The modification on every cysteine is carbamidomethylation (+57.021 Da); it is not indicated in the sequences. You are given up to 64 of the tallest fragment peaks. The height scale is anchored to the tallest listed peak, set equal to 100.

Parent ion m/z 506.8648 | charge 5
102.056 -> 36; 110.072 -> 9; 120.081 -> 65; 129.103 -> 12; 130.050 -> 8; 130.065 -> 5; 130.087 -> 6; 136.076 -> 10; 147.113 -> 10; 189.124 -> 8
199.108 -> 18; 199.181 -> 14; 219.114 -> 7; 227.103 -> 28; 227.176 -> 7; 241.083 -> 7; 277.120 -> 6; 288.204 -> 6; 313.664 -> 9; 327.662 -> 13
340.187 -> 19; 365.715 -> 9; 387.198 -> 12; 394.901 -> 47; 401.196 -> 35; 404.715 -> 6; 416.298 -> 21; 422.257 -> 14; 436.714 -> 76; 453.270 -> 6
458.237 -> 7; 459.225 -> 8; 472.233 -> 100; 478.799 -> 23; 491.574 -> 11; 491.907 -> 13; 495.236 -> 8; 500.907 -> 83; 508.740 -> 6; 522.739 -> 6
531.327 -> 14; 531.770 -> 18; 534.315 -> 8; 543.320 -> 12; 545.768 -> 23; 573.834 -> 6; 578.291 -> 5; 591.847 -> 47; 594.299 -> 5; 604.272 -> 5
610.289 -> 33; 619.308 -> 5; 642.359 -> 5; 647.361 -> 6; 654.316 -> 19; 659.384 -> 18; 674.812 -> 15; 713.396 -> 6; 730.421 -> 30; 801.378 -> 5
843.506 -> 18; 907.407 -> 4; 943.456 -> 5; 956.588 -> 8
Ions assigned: y1 = 147.113 | y3 = 416.298 | y4 = 531.327 | y5 = 659.384 | y6 = 730.421 | y6++ = 365.715 | y7 = 843.506 | y7++ = 422.257 | y8 = 956.588 | y8++ = 478.799 | y9++ = 543.320 | y10++ = 591.847 | y10+++ = 394.901 | b6 = 654.316 | b6++ = 327.662 | b7 = 801.378 | b7++ = 401.196 | b8++ = 436.714 | b9 = 943.456 | b9++ = 472.233 | b10++ = 545.768 | b11++ = 610.289 | b12++ = 674.812 | y1-H2O = 129.103 | y1-NH3 = 130.087 | y5-NH3 = 642.359 | y6-NH3 = 713.396 | y9-H2O++ = 534.315 | y11-H2O++ = 647.361 | a2 = 219.114 | EP-CO internal = 199.108 | LL-CO internal = 199.181 | EP internal = 227.103 | LL internal = 227.176 | FE internal = 277.120 | PEL internal = 340.187 | PELL internal = 453.270 | imm(E) = 102.056 | imm(H) = 110.072 | imm(F) = 120.081
Peptide call: M(ox)VRGGHFAAFEEPELLAQDIRK - 0.99
Theoretical neutral mass: 2529.2798 Da
Explained intensity: 77%
Bonds covered: 15 of 21
Taxon: Homo sapiens
Measured neutral mass: 2529.288 Da
Order taken from the database: M1-H6, I20-R21

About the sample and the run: The sample derives from Homo sapiens. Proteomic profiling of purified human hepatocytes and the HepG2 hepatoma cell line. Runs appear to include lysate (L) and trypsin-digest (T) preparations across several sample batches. Sample conditions: method: Q Exactive, LC-MS/MS. Fragmentation = HCD.